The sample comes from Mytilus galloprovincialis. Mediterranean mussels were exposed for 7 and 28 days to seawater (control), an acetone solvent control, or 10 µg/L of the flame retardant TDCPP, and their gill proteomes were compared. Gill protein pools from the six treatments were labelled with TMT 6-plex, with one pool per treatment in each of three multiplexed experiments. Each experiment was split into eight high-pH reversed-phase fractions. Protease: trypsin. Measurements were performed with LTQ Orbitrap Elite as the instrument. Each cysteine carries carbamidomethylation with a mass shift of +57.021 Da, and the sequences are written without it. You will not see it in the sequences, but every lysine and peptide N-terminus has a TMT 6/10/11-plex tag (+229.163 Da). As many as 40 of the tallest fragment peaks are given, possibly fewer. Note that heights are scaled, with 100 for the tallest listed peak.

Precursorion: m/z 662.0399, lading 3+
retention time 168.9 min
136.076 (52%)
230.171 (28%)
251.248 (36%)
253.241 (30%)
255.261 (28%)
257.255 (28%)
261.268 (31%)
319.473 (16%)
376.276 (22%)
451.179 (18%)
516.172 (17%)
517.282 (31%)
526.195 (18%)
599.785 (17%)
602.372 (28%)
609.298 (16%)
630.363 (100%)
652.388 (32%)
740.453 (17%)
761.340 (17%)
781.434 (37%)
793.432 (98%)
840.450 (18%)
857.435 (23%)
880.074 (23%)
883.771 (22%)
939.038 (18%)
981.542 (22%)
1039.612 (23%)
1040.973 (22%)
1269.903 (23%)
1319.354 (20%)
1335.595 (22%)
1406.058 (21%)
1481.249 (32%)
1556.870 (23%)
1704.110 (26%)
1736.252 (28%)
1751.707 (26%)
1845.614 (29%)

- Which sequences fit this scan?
  * EASIYPITVEFEK, 99%

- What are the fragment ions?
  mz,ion
376.28,y1 +K
652.39,y3 +FE
781.43,y4 +E
981.54,y6 +TV
517.28,b3 +EAS
630.36,b4 +I
793.43,b5 +Y
602.37,a4
136.08,immonium Y
230.17,whole tag

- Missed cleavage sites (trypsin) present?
  No, none.

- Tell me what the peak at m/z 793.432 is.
  At m/z 793.432 the ion is b5, which denotes the first 5 residues (EASIY), charge 1+.

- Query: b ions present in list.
  b3, b4 and b5.

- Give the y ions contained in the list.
  y1, y3, y4 and y6.